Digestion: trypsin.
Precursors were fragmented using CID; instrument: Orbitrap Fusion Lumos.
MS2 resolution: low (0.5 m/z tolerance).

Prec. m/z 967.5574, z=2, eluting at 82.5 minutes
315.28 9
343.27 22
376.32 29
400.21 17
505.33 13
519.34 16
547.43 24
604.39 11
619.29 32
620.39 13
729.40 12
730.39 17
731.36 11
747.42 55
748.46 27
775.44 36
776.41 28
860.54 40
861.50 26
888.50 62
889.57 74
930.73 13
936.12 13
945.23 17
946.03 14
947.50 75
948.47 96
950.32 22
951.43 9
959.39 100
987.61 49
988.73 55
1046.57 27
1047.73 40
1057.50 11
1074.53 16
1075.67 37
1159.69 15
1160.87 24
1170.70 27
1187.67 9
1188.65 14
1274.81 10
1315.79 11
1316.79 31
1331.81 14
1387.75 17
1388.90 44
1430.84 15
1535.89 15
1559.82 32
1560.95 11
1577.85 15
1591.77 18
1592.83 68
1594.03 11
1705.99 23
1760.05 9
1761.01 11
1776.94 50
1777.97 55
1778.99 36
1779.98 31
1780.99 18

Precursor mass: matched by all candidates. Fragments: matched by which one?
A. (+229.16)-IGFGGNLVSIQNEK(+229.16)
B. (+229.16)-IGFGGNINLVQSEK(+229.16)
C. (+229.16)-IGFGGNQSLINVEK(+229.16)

A: (+229.16)-IGFGGNLVSIQNEK(+229.16). Count the b and y ions that match: 20 for A, 12 for B and 10 for C.

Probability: 0.99
Peak labels: 376.32 y1 | 505.33 y2 | 619.29 y3 | 747.42 y4 | 860.54 y5 | 947.50 y6 | 1046.57 y7 | 1159.69 y8 | 1387.75 y11 | 1591.77 y13 | 343.27 b1 | 400.21 b2 | 547.43 b3 | 604.39 b4 | 775.44 b6 | 888.50 b7 | 987.61 b8 | 1074.53 b9 | 1187.67 b10 | 1315.79 b11 | 729.40 y4-H2O | 730.39 y4-NH3 | 1057.50 b9-NH3 | 1170.70 b10-NH3 | 315.28 a1 | 519.34 a3 | 959.39 p-NH3²⁺ | 620.39 y3 isotope | 748.46 y4 isotope | 861.50 y5 isotope